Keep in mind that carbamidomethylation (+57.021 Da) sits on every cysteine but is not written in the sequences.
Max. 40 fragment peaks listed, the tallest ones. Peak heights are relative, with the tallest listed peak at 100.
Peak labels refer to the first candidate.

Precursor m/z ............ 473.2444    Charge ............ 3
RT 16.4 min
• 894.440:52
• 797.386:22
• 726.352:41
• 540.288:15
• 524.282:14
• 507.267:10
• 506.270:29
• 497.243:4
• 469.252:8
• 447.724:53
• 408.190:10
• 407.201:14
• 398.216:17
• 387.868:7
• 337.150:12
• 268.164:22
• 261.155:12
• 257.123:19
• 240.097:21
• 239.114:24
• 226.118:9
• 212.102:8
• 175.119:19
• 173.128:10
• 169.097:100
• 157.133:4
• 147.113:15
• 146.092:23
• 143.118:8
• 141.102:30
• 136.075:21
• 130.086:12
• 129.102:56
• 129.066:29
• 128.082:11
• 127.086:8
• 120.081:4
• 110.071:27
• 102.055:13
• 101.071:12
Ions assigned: y1 +K = 147.113 | y3 +GG = 261.155 | y4 +H = 398.216 | y5 +A = 469.252 | y6 +A = 540.288 | y8 +GE = 726.352 | y9 +A = 797.386 | y10 +P = 894.440 | y10++ = 447.724 | b2 +QQ = 257.123 | b5 +PAV = 524.282 | y1-H2O = 129.102 | y1-NH3 = 130.086 | b2-H2O = 239.114 | b2-NH3 = 240.097 | b3-NH3 = 337.150 | b4-H2O = 407.201 | b4-NH3 = 408.190 | b5-H2O = 506.270 | a1 = 101.071 | internal AG = 129.066 | internal PA-CO = 141.102 | internal PA = 169.097 | internal QP = 226.118 | internal PAV = 268.164 | imm(E) = 102.055 | imm(H) = 110.071
Candidate: QQPAVPAGEAAHGGK (very strong, 99%)
PTMs: none | Chemical formula: C60H96N20O20 | Calculated monoisotopic mass: 1416.7110 Da | Intensity explained: 83% | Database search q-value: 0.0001 | Species: Moorella thermoacetica | Neutral mass: 1416.711 Da

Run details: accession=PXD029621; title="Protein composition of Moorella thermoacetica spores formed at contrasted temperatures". Sample source (organism): Moorella thermoacetica ATCC 39073. Sample details: strain: ATCC 39073; material: spores; treatment: sporulation at 55 °C; medium: meat liver agar; extract: total spore protein extract. Proteins were digested with trypsin. Acquired on Exactive Plus with HCD.